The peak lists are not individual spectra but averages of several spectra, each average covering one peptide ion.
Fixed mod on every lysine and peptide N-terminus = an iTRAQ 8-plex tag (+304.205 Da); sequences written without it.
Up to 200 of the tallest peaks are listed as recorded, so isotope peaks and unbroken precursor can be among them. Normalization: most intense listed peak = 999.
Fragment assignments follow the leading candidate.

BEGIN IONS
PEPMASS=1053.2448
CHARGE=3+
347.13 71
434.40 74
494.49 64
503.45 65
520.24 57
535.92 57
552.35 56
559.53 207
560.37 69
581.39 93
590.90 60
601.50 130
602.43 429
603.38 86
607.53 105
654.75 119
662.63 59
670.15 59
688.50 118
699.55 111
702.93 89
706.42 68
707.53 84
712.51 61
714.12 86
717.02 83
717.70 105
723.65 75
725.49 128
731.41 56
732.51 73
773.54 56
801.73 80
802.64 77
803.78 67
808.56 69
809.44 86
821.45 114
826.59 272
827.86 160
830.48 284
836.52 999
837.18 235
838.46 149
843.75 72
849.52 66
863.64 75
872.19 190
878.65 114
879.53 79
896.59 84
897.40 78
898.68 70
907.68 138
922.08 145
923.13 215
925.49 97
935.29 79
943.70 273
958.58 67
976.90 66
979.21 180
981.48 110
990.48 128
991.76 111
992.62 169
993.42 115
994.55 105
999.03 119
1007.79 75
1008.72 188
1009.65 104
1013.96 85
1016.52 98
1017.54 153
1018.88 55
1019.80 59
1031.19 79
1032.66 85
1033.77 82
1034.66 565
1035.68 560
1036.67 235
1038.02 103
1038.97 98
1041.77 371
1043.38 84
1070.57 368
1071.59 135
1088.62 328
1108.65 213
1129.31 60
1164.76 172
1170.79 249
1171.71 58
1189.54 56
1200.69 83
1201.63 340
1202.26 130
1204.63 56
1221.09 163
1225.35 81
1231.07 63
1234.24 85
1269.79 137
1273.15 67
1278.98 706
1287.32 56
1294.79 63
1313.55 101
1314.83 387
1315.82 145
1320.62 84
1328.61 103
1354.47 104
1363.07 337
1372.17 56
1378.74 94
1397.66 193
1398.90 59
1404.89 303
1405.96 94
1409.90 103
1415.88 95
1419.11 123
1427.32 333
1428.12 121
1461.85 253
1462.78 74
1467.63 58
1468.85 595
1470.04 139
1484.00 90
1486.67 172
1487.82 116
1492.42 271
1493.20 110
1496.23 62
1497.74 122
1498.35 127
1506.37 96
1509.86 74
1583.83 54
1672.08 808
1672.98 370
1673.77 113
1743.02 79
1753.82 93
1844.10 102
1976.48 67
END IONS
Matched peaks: 503.45 y4; 602.43 y5 +V; 830.48 y7 +LD; 943.70 y8 +L; 1170.79 y10 +NL; 1404.89 y12 +PH; 1461.85 y13 +G; 731.41 y13^2; 1672.08 y15 +PL; 836.52 y15^2; 1743.02 y16 +A; 872.19 y16^2; 1844.10 y17 +T; 979.21 y18^2 +I; 1363.07 y25^2; 434.40 b1 +E; 581.39 b2 +F; 725.49 b4 +SG; 1088.62 b7 +ISY; 1201.63 b8 +L; 1314.83 b9 +I; 1415.88 b10 +T; 1583.83 b12 +AP; 1164.76 b19^2; 1278.98 b21^2 +LD; 1328.61 b22^2 +V; 1492.42 b25^2 +VND; 707.53 b4-H2O; 907.68 b6-H2O; 1070.57 b7-H2O; 1468.85 b11-H2O; 1269.79 b21-H2O^2; 603.38 y5 M+1; 1071.59 b7-H2O M+1; 1171.71 y10 M+1; 1315.82 b9 M+1; 1405.96 y12 M+1; 1462.78 y13 M+1; 1470.04 b11-H2O M+1; 1672.98 y15 M+1
Match: EFSGISYLITAPLGPHNLLLDVVNDR
Assignment confidence: firm, 99%
Modifications: only the fixed ones; Calculated monoisotopic mass: 3156.7126 Da; Protein match: Sirohydrochlorin ferrochelatase, chloroplastic (SIRB, Q84JH7); Residues: 170-195; Organism: Arabidopsis thaliana

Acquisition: The sample originates from Arabidopsis thaliana. Fragmentation method: CID. Low-resolution MS/MS; allow 0.5 m/z on fragment masses.